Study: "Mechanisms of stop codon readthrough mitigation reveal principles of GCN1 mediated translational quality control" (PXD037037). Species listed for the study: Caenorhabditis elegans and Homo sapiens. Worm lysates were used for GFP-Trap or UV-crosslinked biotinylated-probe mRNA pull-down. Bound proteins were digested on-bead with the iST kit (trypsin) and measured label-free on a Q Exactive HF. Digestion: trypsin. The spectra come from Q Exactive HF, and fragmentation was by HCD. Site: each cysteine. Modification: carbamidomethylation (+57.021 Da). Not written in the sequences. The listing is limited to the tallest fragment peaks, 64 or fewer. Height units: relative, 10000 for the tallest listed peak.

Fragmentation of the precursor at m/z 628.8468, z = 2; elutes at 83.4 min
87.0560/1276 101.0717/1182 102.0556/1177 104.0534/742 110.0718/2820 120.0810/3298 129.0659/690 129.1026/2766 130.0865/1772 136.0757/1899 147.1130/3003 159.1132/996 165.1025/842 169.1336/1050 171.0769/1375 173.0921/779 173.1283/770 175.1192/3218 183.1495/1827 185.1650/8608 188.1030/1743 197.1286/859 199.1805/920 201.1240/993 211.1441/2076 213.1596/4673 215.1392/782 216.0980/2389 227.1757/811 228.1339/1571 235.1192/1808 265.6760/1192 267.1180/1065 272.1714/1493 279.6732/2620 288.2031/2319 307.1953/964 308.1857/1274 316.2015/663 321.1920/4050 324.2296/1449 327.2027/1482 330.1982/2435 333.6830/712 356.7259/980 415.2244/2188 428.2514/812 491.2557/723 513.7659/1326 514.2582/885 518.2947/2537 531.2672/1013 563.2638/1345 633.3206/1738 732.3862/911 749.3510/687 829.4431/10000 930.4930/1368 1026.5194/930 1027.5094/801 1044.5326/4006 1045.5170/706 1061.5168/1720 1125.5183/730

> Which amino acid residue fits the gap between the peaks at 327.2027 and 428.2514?
Observed 101.0487, residue mass 101.0477, matched to threonine (T).

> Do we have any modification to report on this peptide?
No, none to report.

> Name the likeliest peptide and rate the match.
VLNTPVDTEIR
P(correct): 99%
Alternative assignments: n/a

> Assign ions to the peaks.
87.0560: N immonium | 102.0556: E immonium | 169.1336: int(PV-CO) | 175.1192: y1 | 185.1650: a2 | 188.1030: int(NT-CO) | 197.1286: int(PV) | 213.1596: b2 | 216.0980: int(NT) | 228.1339: int(LN) | 288.2031: y2 | 327.2027: b3 | 415.2244: y7(2+) | 428.2514: b4 | 513.7659: y9-H2O(2+) | 514.2582: y9-NH3(2+) | 518.2947: y4 | 633.3206: y5 | 732.3862: y6 | 829.4431: y7 | 930.4930: y8 | 1026.5194: y9-H2O | 1027.5094: y9-NH3 | 1044.5326: y9